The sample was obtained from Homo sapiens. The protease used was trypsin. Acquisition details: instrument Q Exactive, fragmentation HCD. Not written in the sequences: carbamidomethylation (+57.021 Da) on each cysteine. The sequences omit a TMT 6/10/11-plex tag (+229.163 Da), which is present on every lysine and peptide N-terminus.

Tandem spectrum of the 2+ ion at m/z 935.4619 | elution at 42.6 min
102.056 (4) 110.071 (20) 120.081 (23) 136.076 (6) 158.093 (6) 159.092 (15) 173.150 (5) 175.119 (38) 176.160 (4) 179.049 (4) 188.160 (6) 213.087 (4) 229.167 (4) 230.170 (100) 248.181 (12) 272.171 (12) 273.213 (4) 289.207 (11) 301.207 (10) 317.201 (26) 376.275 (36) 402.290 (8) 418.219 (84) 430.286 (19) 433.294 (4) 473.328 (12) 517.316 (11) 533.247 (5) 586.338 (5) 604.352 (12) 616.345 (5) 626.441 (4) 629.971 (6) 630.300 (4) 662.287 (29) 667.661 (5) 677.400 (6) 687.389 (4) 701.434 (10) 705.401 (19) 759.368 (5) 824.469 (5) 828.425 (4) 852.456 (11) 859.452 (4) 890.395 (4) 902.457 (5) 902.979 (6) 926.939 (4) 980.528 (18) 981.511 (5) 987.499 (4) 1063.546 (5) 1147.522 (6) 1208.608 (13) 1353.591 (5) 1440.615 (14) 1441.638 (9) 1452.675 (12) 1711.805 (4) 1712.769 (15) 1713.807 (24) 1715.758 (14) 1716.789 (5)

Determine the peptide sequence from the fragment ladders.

The 2+ precursor ion, m/z 935.4619, has neutral mass 1868.909 Da.

y series, reading in from the C-terminus, initial value water plus a proton (19.018):
y1 175.119: +156.101 = R
y3 418.219: +243.100 = possibly D + Q, or E + N, or G + W (order not shown)
y4 533.247: +115.028 = D
y5 662.287: +129.040 = E
y7 890.395: +228.108 = possibly D + L/I, or E + V, or M + P (order not shown)
y 1353.591: +463.196 = a gap, left open
y 1440.615: +87.024 = S
Taking the last y ion from MH+ leaves 429.30 = a gap, left open

Beginning at a proton (1.007), read the b ions from the N-terminus:
b1 317.201: +316.194 = S with the terminal +229.16
b2 430.286: +113.085 = L/I
b3 517.316: +87.030 = S
b4 604.352: +87.036 = S
b5 705.401: +101.049 = T
b6 852.456: +147.055 = F
b7 980.528: +128.072 = Q

That gives SLSSTFQ(228.108 Da)ED(243.100 Da)R; these steps do not settle the rest. Any L could be I.

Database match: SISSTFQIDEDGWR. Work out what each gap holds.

228.108 Da is ID, whose residues add up to 228.111.
243.100 Da is GW, whose residues add up to 243.101.
Total: 1868.911 Da calculated, 1868.909 Da from the precursor.

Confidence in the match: confident, 99%
Identified fragments: {"230.170": "tag ion", "418.219": "y3", "175.119": "y1", "662.287": "y5", "317.201": "b1", "120.081": "immonium F", "430.286": "b2", "705.401": "b5", "980.528": "b7", "159.092": "immonium W", "1440.615": "y12", "604.352": "b4", "517.316": "b3", "852.456": "b6", "289.207": "a1", "402.290": "a2", "158.093": "y1-NH3", "677.400": "a5", "1147.522": "y9-H2O", "824.469": "a6", "1353.591": "y11", "533.247": "y4", "586.338": "b4-H2O", "926.939": "prec-NH3²⁺", "687.389": "b5-H2O", "102.056": "immonium E", "890.395": "y7"}